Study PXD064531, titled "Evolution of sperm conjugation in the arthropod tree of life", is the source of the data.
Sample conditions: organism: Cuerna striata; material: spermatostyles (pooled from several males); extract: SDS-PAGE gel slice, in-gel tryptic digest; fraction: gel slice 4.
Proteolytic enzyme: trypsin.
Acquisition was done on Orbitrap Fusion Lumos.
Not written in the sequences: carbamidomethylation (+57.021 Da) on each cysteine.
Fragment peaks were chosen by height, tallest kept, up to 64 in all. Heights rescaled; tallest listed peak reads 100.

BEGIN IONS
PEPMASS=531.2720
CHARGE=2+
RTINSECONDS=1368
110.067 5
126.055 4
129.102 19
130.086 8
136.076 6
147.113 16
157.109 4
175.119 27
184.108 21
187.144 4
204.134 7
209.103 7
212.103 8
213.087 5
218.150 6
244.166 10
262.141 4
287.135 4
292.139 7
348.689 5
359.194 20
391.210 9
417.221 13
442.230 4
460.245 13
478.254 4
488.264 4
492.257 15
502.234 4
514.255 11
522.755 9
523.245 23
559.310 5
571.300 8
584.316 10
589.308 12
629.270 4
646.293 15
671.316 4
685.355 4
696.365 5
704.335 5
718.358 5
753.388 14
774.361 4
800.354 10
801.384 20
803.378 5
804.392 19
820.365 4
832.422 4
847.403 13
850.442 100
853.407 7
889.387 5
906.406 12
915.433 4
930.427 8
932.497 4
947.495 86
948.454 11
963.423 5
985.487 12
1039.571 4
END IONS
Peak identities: 147.113 y1; 262.141 y2; 359.194 y3; 460.245 y4; 559.310 y5; 696.365 y6; 348.689 y6(2+); 753.388 y7; 850.442 y8; 947.495 y9; 212.103 b2; 915.433 b9; 129.102 y1-H2O; 130.086 y1-NH3; 442.230 y4-H2O; 832.422 y8-H2O; 184.108 a2; 522.755 precursor-NH3(2+); 213.087 internal PD; 292.139 internal PGH; 391.210 internal PGHV; 488.264 internal PPGHV; 492.257 internal PGHVT; 589.308 internal PPGHVT
What it could be:
1. NPPGHVTPDK 0.99
Formula: C46H72N14O15 | Intensity explained: 54% | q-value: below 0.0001 | Protein match: Annexin (g.32834, A0A1B6FG98) | Position in protein: 163-172 | Measured neutral mass: 1060.529 Da | Order not shown by the fragments: none